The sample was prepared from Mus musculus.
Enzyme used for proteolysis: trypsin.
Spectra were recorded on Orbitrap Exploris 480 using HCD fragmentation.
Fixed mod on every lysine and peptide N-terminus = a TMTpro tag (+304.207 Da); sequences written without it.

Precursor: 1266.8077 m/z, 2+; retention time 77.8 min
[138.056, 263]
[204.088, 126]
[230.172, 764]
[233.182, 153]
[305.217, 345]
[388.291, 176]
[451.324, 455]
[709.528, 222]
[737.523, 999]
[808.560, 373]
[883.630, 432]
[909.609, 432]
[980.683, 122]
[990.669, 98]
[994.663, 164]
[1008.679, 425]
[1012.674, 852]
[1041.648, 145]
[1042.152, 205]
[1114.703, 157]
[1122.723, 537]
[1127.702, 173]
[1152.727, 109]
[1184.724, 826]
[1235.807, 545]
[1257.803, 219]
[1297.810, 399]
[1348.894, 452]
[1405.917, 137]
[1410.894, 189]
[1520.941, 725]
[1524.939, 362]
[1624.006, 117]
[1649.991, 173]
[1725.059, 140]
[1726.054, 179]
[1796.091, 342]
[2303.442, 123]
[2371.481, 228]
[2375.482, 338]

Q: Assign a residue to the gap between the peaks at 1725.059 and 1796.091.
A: Gap 71.032: alanine (A), residue mass 71.037.

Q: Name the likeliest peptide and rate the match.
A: KATVNLLGDEKK (confidence 99%)

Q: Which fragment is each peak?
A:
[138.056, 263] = unassigned
[204.088, 126] = unassigned
[230.172, 764] = unassigned
[233.182, 153] = unassigned
[305.217, 345] = cleaved tag
[388.291, 176] = unassigned
[451.324, 455] = y1
[709.528, 222] = a1
[737.523, 999] = b1
[808.560, 373] = b2
[883.630, 432] = y2
[909.609, 432] = b3
[980.683, 122] = a4
[990.669, 98] = b4-H2O
[994.663, 164] = y3-H2O
[1008.679, 425] = b4
[1012.674, 852] = y3
[1041.648, 145] = b11++
[1042.152, 205] = b11++ isotope
[1114.703, 157] = unassigned
[1122.723, 537] = b5
[1127.702, 173] = y4
[1152.727, 109] = unassigned
[1184.724, 826] = y5
[1235.807, 545] = b6
[1257.803, 219] = precursor-H2O++
[1297.810, 399] = y6
[1348.894, 452] = b7
[1405.917, 137] = b8
[1410.894, 189] = y7
[1520.941, 725] = b9
[1524.939, 362] = y8
[1624.006, 117] = y9
[1649.991, 173] = b10
[1725.059, 140] = y10
[1726.054, 179] = y10 isotope
[1796.091, 342] = y11
[2303.442, 123] = unassigned
[2371.481, 228] = unassigned
[2375.482, 338] = unassigned

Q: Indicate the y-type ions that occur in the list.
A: y1, y2, y3, y4, y5, y6, y7, y8, y9, y10 and y11.

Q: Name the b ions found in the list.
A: b1, b2, b3, b4, b5, b6, b7, b8, b9, b10 and b11.

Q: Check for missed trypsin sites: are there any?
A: Uncut after K1 and K11; total 2.